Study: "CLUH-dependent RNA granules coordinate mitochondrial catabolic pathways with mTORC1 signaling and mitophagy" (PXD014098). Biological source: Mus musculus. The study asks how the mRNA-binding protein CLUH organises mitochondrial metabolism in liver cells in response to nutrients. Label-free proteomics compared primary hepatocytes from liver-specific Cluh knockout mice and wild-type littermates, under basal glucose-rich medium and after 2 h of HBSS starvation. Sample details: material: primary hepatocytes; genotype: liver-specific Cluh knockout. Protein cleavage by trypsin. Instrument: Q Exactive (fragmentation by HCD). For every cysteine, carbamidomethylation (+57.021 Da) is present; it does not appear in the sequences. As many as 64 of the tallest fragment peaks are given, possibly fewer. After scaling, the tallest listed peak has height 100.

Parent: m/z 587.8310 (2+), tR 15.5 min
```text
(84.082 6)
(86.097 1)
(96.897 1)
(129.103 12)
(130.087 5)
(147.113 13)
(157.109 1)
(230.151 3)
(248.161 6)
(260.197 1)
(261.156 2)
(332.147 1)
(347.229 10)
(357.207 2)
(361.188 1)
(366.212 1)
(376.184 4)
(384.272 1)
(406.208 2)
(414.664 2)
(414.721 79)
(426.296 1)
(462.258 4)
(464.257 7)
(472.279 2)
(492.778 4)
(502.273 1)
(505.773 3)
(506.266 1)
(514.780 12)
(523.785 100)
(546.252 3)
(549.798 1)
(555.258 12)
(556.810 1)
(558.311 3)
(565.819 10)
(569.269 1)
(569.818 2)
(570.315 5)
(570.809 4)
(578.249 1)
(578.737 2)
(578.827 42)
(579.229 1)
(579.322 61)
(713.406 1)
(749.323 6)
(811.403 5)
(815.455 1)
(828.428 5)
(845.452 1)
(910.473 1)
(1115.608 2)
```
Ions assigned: immonium K-NH3 (84.08); immonium L/I (86.10); y1-H2O (129.10); y1-NH3 (130.09); y1 (147.11); y2-H2O (230.15); y2 (248.16); y3 (347.23); b6^2 (357.21); b7-NH3^2 (406.21); b7^2 (414.72); b3 (426.30); y4 (462.26); b8^2 (464.26); b9-H2O^2 (505.77); b9-NH3^2 (506.27); b9^2 (514.78); prec-H2O^2 (578.83); prec-NH3^2 (579.32); b6 (713.41); b7-NH3 (811.40); b7 (828.43); b8-NH3 (910.47)
Top hit: RLRGTEDVTK (near certain)
Modified residues: none | Molecular formula: C48H87N17O17 | Theoretical neutral mass: 1173.6466 Da | Bonds covered: 5 of 9 | Taxon: Mus musculus | Measured neutral mass: 1173.647 Da